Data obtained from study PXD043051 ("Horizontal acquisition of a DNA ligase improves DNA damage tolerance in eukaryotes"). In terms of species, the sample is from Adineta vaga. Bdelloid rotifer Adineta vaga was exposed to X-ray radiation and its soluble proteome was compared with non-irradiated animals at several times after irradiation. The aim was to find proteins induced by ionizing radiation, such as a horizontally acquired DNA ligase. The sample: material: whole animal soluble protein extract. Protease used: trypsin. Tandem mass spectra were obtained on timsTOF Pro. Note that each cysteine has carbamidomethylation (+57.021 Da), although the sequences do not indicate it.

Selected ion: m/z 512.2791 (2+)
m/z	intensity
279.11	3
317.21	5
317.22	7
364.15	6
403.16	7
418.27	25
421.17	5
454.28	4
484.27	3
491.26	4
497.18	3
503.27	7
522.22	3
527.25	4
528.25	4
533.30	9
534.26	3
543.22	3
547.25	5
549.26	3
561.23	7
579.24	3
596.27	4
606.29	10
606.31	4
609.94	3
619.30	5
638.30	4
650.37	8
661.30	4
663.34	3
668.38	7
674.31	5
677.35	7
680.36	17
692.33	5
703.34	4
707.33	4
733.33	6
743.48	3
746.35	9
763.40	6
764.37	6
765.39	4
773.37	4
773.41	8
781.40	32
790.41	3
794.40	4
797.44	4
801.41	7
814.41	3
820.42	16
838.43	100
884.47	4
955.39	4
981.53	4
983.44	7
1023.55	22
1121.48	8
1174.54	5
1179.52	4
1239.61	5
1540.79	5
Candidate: GKGTFDTGLK - firm, 99%
Modifications: none
Formula: C45H74N12O15
Intensity explained: 57%
Bonds covered: 7 of 9
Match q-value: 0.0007
Observed mass: 1022.544 Da
Order taken from the database: G1-K2, L9-K10
Ions assigned:
y3	317.22
internal TFD	364.15
y4	418.27
internal GTFD	421.17
b5	491.26
parent-H2O(2+)	503.27
y5	533.30
b6	606.29
y6-NH3	663.34
y6	680.36
b7	707.33
b8-H2O	746.35
y7-H2O	763.40
b8	764.37
y7	781.40
y8-H2O	820.42
y8	838.43
parent	1023.55